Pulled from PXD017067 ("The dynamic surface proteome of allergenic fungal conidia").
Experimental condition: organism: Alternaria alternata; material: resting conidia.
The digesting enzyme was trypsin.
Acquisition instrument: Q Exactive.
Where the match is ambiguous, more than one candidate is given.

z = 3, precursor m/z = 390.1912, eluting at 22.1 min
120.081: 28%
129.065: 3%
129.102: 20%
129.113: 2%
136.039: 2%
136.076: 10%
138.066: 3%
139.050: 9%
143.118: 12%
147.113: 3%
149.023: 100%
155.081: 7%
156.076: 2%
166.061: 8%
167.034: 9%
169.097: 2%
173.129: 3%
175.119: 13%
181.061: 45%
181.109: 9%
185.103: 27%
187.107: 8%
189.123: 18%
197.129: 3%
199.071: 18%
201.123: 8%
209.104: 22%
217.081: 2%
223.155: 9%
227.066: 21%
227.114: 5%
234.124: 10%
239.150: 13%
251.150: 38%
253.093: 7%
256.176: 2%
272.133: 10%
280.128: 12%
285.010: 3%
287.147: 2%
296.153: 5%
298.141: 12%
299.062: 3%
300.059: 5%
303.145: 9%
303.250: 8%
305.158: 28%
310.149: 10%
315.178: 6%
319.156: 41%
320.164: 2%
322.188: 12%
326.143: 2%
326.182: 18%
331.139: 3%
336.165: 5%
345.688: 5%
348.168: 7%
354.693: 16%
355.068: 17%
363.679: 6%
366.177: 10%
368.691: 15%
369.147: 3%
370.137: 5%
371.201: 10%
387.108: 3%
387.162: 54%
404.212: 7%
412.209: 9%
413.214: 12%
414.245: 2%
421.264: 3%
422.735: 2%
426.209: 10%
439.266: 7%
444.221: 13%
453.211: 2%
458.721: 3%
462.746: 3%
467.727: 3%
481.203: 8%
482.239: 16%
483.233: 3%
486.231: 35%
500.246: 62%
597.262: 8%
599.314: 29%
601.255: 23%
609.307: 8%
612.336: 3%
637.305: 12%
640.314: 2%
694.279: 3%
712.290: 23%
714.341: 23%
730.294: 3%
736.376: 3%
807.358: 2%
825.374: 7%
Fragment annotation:
b4 500.25
b6-H2O 712.29
b2-H2O 227.07
y3 326.18
y2 189.12
b4-H2O 482.24
y7 2+ 413.21
b5-H2O 597.26
b7-H2O 825.37
y7-H2O 2+ 404.21
y4 439.27
b6 730.29
y8 2+ 462.75
imm R 129.11
a2 217.08
Best candidate: EDVRDDLHAV
Chance of being right: 99%
Modified residues: none
Calculated mass: 1167.5520 Da
Share of listed intensity explained: 17%
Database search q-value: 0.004
Precursor neutral mass: 1167.552 Da
Cleavage: one end was not made by the enzyme